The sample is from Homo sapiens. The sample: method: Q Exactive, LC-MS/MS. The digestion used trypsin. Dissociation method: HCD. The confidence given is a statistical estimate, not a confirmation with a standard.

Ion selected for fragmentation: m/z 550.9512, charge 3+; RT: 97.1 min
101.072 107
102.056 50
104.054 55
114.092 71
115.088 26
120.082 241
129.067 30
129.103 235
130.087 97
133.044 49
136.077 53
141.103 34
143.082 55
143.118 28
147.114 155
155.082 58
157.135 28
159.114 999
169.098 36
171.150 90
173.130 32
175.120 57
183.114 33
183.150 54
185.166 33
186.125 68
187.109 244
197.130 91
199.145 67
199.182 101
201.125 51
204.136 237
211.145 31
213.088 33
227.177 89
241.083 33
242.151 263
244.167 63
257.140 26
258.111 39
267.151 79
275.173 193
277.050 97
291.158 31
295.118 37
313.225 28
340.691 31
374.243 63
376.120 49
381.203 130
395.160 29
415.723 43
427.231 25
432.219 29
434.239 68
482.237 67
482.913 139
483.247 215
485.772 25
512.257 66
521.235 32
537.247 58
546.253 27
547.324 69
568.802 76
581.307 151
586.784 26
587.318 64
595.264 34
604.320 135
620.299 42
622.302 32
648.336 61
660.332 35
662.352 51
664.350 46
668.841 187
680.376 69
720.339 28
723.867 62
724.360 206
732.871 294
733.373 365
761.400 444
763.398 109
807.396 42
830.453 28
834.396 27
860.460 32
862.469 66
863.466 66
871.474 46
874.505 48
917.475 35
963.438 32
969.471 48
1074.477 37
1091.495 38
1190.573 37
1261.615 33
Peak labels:
m/z 147.11: y(1) +K
m/z 204.14: y(2) +G
m/z 275.17: y(3) +A
m/z 374.24: y(4) +V
m/z 720.34: y(7) +GC[+57.0215]Q[+0.9840]
m/z 512.26: y(9)++ +RF
m/z 568.80: y(10)++ +L
m/z 604.32: y(11)++ +A
m/z 668.84: y(12)++ +E
m/z 732.87: y(13)++ +Q
m/z 187.11: b(2) +SV
m/z 724.36: b(13)++
m/z 129.10: y(1)-H2O
m/z 130.09: y(1)-NH3
m/z 186.13: y(2)-H2O
m/z 660.33: y(12)-NH3++
m/z 723.87: y(13)-H2O++
m/z 169.10: b(2)-H2O
m/z 159.11: a(2)
m/z 521.24: int. RFGC[+57.0215]
m/z 101.07: immonium Q
m/z 102.06: immonium E
m/z 120.08: immonium F
m/z 133.04: immonium C(cam)
m/z 733.37: y(13)++ M+1
Peptide candidates:
1) SVQEALRFGC[+57.0215]Q[+0.9840]VAGK (prob. 99%)
Molecular formula: C70H115N21O23S | Calculated mass: 1649.8195 Da | Mass error: +7.4 ppm | Explained intensity: 48% | Cleavages seen: 10 of 14 | Source protein: Ketohexokinase (KHK, P50053) | Species: Homo sapiens | Measured neutral mass: 1649.832 Da